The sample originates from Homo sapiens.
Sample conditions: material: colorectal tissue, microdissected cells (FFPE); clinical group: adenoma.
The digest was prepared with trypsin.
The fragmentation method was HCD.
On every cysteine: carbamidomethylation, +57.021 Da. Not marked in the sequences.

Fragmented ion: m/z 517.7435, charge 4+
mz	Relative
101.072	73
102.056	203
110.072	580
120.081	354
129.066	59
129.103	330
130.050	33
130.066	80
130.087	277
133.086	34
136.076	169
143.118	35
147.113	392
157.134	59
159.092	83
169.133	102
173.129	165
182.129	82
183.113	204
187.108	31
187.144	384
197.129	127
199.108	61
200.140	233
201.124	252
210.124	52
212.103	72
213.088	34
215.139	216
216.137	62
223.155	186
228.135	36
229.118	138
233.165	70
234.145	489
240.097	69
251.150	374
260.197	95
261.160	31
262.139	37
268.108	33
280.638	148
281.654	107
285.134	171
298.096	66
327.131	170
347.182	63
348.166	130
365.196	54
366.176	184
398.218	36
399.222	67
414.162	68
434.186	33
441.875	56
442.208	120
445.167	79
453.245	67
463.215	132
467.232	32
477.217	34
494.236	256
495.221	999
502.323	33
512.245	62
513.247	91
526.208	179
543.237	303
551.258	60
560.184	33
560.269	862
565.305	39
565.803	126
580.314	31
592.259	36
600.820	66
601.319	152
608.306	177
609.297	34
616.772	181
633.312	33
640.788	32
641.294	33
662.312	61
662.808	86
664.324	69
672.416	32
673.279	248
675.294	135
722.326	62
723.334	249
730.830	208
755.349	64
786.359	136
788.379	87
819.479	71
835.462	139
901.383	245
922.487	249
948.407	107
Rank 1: HLN(+0.98)EIDLFHCIDPNDSK
Estimated confidence: very strong, 99%
Mods: deamidation on N3 | Chemical formula: C89H134N24O31S | Theoretical neutral mass: 2066.9368 Da | Mass error: +3.9 ppm | Cleavages seen: 14 of 16 | Source protein: Prostaglandin E synthase 3 (PTGES3, Q15185) | Protein's organism: Homo sapiens | Observed mass: 2066.945 Da | Order not fixed by the main ion series: H1-L2, N14-D15
Peak annotations:
b4	495.22
y5	560.27
Imm-H	110.07
y2	234.15
y1	147.11
b2	251.15
Imm-F	120.08
y1-18	129.10
y9^2	543.24
y1-17	130.09
int LN(+0.98)-28	201.12
b6	723.33
y12^2	730.83
Imm-E	102.06
a2	223.16
b3	366.18
y10^2	616.77
int HCID	526.21
b5	608.31
int FH	285.13
int DPN	327.13
y5^2	280.64
int LN(+0.98)	229.12
y6	675.29
y4	463.22
b3-18	348.17
y8	948.41
int DLFH	513.25
y7	788.38
int FHC	445.17
int PN	212.10
int LF-28	233.17
int PNDS	414.16
int HC	298.10
y2-18	216.14
int LFH	398.22
int DP	213.09
b16^3	641.29
b10^2	640.79
int LF	261.16